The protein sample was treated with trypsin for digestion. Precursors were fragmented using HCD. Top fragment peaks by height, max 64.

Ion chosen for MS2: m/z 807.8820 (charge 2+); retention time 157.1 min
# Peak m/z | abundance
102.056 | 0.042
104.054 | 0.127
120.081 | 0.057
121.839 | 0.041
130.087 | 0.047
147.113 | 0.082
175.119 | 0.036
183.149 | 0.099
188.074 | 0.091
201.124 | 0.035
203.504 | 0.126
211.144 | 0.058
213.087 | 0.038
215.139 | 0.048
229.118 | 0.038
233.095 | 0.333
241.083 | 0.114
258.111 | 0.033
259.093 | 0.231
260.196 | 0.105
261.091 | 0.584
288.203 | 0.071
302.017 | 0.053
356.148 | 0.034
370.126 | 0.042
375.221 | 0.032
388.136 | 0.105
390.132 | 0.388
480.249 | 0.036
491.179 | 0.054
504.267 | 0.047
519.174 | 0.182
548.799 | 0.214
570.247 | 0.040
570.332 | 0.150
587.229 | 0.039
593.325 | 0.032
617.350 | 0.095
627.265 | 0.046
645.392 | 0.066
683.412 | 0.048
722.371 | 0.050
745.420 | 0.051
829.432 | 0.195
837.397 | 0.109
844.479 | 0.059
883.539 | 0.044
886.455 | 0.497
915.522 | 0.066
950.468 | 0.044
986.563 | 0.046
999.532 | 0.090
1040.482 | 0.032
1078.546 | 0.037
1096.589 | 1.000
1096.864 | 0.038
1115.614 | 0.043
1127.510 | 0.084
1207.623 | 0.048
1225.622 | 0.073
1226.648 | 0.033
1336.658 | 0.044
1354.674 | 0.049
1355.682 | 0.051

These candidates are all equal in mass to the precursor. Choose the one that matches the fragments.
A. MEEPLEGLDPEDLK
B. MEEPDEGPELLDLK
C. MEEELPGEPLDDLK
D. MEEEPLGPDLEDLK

Final answer: D, MEEEPLGPDLEDLK.

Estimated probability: 99%
Explained peaks:
* 102.056 = imm(E)
* 104.054 = imm(M)
* 130.087 = y1-NH3+
* 147.113 = y1+
* 183.149 = int. PL-CO
* 201.124 = int. DL-CO
* 211.144 = int. PL
* 213.087 = int. PD
* 229.118 = int. DL
* 233.095 = a2+
* 241.083 = int. EE-H2O
* 259.093 = int. EE
* 260.196 = y2+
* 261.091 = b2+
* 356.148 = int. EEP
* 370.126 = int. EEE-H2O
* 375.221 = y3+
* 388.136 = int. EEE
* 390.132 = b3+
* 480.249 = int. PLGPD
* 491.179 = a4+
* 504.267 = y4+
* 519.174 = b4+
* 548.799 = y10++
* 617.350 = y5+
* 829.432 = y7+
* 886.455 = y8+
* 999.532 = y9+
* 1096.589 = y10+
* 1207.623 = y11-H2O+
* 1225.622 = y11+
* 1336.658 = y12-H2O+
* 1354.674 = y12+
* 1355.682 = y12+ iso1